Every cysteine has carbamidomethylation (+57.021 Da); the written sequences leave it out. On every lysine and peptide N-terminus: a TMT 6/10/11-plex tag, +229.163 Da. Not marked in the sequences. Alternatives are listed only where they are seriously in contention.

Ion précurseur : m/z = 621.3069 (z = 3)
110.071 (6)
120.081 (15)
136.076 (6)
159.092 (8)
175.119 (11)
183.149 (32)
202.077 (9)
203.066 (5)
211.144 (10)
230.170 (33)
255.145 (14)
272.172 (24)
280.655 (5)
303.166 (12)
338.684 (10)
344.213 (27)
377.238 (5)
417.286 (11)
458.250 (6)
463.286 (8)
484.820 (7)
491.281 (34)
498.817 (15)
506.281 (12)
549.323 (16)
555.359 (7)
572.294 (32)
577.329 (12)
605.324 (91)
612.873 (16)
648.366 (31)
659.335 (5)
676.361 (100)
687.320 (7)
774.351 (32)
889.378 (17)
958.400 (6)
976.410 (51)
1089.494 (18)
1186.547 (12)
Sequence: NFNAPLSDSDNWPR (prob. 99%)
Theoretical neutral mass: 1860.8958 Da
Precursor error: +1.7 ppm
Matched intensity: 82%
Bond coverage: 13 of 13
Neutral mass: 1860.899 Da
Residues the ladder does not order: none
Fragment ions: 120.081 -> imm(F); 159.092 -> imm(W); 175.119 -> y1+; 183.149 -> int PL-CO; 203.066 -> int SD; 211.144 -> int PL; 230.170 -> whole tag; 255.145 -> y2-NH3+; 272.172 -> y2+; 344.213 -> b1+; 458.250 -> y3+; 463.286 -> a2+; 491.281 -> b2+; 572.294 -> y4+; 577.329 -> a3+; 605.324 -> b3+; 648.366 -> a4+; 659.335 -> b4-NH3+; 676.361 -> b4+; 687.320 -> y5+; 774.351 -> y6+; 889.378 -> y7+; 958.400 -> y8-H2O+; 976.410 -> y8+; 1089.494 -> y9+; 1186.547 -> y10+

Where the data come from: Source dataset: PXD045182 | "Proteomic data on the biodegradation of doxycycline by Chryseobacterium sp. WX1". The origin of the sample is Chryseobacterium sp. P567. Conditions of this sample: strain: WX1; material: cells; time: 24 h; medium: doxycycline degradation medium. The protein sample was treated with trypsin for digestion. Instrument: Orbitrap Exploris 480 (fragmentation by HCD).